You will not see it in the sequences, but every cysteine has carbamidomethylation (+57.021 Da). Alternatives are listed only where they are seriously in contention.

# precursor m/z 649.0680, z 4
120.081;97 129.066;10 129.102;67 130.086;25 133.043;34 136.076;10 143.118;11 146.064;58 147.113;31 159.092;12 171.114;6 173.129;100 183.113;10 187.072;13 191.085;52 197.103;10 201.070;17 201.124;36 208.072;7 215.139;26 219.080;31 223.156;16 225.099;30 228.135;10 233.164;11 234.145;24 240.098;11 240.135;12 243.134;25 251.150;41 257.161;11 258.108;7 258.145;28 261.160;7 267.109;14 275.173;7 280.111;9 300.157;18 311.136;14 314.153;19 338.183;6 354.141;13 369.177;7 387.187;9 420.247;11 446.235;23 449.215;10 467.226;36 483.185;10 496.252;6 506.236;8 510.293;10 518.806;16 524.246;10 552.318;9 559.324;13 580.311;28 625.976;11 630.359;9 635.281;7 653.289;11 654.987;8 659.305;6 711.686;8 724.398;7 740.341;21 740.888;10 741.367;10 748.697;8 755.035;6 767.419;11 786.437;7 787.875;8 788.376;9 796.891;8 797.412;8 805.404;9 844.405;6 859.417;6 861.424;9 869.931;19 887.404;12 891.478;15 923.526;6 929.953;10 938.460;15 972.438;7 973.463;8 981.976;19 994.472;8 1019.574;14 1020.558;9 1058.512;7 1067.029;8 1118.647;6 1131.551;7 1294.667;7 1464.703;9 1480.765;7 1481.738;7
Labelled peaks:
* 147.113 = y1+
* 275.173 = y2+
* 446.235 = y4+
* 559.324 = y5+
* 630.359 = y6+
* 767.419 = y7+
* 923.526 = y8+
* 518.806 = y9++
* 1480.765 = y12+
* 740.888 = y12++
* 805.404 = y13++
* 869.931 = y14++
* 938.460 = y15++
* 625.976 = y15+++
* 981.976 = y16++
* 654.987 = y16+++
* 1067.029 = y18++
* 711.686 = y18+++
* 1131.551 = y19++
* 219.080 = b2+
* 129.102 = y1-H2O+
* 130.086 = y1-NH3+
* 257.161 = y2-H2O+
* 258.145 = y2-NH3+
* 1019.574 = y9-NH3+
* 510.293 = y9-NH3++
* 796.891 = y13-NH3++
* 861.424 = y14-NH3++
* 929.953 = y15-NH3++
* 1058.512 = y18-NH3++
* 201.070 = b2-H2O+
* 314.153 = b3-H2O+
* 191.085 = a2+
* 300.157 = internal LEG
* 338.183 = internal LSH
* 354.141 = internal SHE
* 387.187 = internal SLEG
* 467.226 = internal LSHE
* 483.185 = internal SHEE
* 159.092 = imm. W
Call: MSLEGLSHEEWEELRHALGNQK
Match probability: 99%
Bond coverage: 16 of 21; Source protein: Serine hydroxymethyltransferase (glyA, Q73JA7); Residues the ladder does not order: M1-S2, G5-L6, W11-E13, G19-N20

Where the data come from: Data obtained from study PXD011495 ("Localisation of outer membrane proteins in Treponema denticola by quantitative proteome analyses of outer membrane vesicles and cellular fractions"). The sample was prepared from Treponema denticola ATCC 35405. Sample conditions: strain: ATCC 35405. The proteins had been digested by trypsin. Fragmentation was carried out by HCD, with Q Exactive as the instrument.